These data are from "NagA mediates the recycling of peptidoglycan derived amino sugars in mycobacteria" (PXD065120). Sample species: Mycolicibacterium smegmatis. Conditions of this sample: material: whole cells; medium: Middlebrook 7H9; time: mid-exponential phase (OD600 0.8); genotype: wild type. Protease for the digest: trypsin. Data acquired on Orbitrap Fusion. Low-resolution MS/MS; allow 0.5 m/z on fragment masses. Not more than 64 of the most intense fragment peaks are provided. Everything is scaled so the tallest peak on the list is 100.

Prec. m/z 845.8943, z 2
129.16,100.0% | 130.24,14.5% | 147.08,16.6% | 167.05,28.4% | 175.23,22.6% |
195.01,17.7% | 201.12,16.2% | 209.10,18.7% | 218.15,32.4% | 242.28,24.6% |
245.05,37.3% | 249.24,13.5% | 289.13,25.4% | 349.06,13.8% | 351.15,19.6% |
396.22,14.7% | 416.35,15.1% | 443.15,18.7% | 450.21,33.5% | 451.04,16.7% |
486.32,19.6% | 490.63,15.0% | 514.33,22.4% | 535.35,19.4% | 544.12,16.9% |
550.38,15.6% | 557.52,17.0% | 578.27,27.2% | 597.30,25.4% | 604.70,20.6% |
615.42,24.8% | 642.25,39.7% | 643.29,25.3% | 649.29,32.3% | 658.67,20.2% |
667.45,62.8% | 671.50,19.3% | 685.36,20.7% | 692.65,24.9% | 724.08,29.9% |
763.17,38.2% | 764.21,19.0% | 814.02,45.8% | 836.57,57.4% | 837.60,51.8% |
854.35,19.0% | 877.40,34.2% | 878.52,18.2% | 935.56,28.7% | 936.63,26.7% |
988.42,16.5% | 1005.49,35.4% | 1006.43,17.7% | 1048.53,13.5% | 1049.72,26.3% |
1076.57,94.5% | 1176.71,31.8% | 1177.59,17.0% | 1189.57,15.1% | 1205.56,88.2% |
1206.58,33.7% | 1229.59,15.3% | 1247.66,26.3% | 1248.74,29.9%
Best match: EDIKEAQNNGGSIC(+57.02)R - 99%
Error: +0.0 ppm
Share of listed intensity explained: 41%
Bonds covered: 11 of 14
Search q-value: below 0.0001
From protein: 4-hydroxy-2-oxovalerate aldolase 2 (bphI-2, A0R4S6)
Order not fixed by the main ion series: E1-D2, S12-C14
Labelled peaks: y1 (175.23), b2 (245.05), b4 (486.32), y4 (535.35), b10²⁺ (550.38), b5-H2O (597.30), b5 (615.42), y6 (649.29), y12²⁺ (667.45), y13²⁺ (724.08), y7 (763.17), y7 iso1 (764.21), parent-H2O²⁺ (836.57), y8 (877.40), y8 iso1 (878.52), y9-NH3 (988.42), y9 (1005.49), y9 iso1 (1006.43), y10 (1076.57), y11 (1205.56), y11 iso1 (1206.58)